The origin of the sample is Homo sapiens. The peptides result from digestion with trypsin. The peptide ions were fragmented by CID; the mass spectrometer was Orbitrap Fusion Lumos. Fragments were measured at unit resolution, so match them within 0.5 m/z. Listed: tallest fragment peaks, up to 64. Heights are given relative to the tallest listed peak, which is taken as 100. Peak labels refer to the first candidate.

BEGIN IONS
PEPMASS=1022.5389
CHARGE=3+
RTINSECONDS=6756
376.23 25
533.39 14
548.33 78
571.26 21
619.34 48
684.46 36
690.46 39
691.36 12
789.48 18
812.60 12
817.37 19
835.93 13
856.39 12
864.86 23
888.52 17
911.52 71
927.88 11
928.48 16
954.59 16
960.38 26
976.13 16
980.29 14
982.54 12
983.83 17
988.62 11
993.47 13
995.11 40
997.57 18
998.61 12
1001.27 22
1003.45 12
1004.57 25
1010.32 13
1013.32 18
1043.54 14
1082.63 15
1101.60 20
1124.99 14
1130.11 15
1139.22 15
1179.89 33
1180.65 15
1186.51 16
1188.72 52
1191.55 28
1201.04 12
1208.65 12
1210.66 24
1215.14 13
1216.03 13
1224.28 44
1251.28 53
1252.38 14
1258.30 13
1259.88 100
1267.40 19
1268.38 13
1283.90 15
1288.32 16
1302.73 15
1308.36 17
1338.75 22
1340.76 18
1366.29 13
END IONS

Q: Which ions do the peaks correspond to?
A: 376.23 -> y1, 548.33 -> y3, 619.34 -> y4, 690.46 -> y5, 789.48 -> y6, 888.52 -> y7, 1101.60 -> y10, 1340.76 -> y13, 835.93 -> y17^2, 928.48 -> y19^2, 1191.55 -> y24^2, 1283.90 -> y26^2, 571.26 -> b6, 684.46 -> b7, 812.60 -> b8, 911.52 -> b9, 1082.63 -> b11, 1210.66 -> b12, 1338.75 -> b13, 1139.22 -> b25^2, 1188.72 -> b26^2, 1224.28 -> b27^2, 1259.88 -> b28^2, 1288.32 -> b29^2, 1130.11 -> b25-18^2, 1179.89 -> b26-18^2, 1215.14 -> b27-18^2, 997.57 -> a10, 691.36 -> y5+i

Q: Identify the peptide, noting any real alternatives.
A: (+42.01)-ATATIALQVNGQQGGGSEPAAAAAVVAAGDK(+229.16) (confidence 99%)

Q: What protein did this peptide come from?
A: Poly(U)-binding-splicing factor PUF60 (PUF60, Q9UHX1), residues 2 to 32.